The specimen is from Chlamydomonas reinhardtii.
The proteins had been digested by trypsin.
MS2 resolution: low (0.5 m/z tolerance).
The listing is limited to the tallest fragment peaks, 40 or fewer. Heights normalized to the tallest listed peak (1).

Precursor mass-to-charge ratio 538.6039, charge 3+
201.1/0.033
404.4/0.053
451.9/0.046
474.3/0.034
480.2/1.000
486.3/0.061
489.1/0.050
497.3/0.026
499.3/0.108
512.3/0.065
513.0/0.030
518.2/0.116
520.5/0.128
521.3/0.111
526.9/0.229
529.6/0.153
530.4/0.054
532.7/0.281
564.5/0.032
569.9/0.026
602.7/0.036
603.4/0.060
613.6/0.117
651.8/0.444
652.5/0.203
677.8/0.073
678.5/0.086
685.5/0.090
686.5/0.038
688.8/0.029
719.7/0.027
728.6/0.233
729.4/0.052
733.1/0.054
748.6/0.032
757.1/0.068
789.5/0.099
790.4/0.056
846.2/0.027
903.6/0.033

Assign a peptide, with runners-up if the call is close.
TGTESVHLWEWLR (very strong)

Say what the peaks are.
{"y6++": 451.9, "y3": 474.3, "y11-H2O+++": 480.2, "y7++": 520.5, "precursor-H2O+++": 532.7, "y8++": 569.9, "y4": 603.4, "y9++": 613.6, "y10++": 677.8, "y11++": 728.6, "y12++": 757.1, "y5": 789.5, "y5 13C": 790.4}